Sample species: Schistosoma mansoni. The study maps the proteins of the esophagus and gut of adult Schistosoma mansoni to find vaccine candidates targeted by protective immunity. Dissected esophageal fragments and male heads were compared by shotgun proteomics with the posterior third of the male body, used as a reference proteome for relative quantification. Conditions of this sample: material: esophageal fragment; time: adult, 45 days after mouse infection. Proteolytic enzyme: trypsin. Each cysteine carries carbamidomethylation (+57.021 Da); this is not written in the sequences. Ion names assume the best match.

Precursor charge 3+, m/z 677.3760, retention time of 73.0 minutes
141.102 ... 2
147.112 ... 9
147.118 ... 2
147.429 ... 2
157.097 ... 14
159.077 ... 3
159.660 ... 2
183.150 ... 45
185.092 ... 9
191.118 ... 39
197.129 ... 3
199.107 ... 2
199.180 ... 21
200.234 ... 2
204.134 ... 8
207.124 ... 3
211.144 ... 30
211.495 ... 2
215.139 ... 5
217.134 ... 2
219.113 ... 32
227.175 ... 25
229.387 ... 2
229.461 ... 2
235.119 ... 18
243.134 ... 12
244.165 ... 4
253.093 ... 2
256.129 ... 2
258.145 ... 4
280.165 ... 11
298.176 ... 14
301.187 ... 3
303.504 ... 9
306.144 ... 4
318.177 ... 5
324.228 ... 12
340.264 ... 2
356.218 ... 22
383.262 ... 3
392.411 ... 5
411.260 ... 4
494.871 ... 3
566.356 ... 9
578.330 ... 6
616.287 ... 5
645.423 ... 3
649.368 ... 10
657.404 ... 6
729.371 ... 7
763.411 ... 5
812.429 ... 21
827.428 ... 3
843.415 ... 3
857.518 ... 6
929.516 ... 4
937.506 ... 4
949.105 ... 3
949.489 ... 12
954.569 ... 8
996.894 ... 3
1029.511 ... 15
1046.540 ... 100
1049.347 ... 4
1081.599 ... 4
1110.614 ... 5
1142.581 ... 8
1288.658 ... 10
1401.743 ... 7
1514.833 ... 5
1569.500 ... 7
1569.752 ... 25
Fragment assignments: y1 +K = 147.112; y2 +G = 204.134; y3 +N = 318.177; y5 +FL = 578.330; y6 +A = 649.368; y7 +Y = 812.429; y8 +H = 949.489; y9 +P = 1046.540; y11 +EI = 1288.658; y12 +L = 1401.743; y13 +L = 1514.833; b2 +FA = 219.113; b3 +S = 306.144; y9-17 = 1029.511; a2 = 191.118; int(SP-28) = 157.097; int(AS) = 159.077; int(PI-28) = 183.150; int(SP) = 185.092; int(IL-28) = 199.180; int(PH-28) = 207.124; int(PI) = 211.144; int(LE-28) = 215.139; int(IL) = 227.175; int(PH) = 235.119; int(LE) = 243.134; int(ASP) = 256.129; int(SPI-18) = 280.165; int(SPI) = 298.176; int(PIL) = 324.228; int(LLE) = 356.218; int(SPIL) = 411.260; int(PILLE) = 566.356; int(PHYAF) = 616.287; int(PHYAFL) = 729.371
Interpretation: FASPILLEIPHYAFLNGK (confidence 0.99)
PTMs: none
Formula: C99H148N22O24
Monoisotopic mass: 2029.1037 Da
Precursor mass error: +1.2 ppm
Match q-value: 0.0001
Precursor neutral mass: 2029.106 Da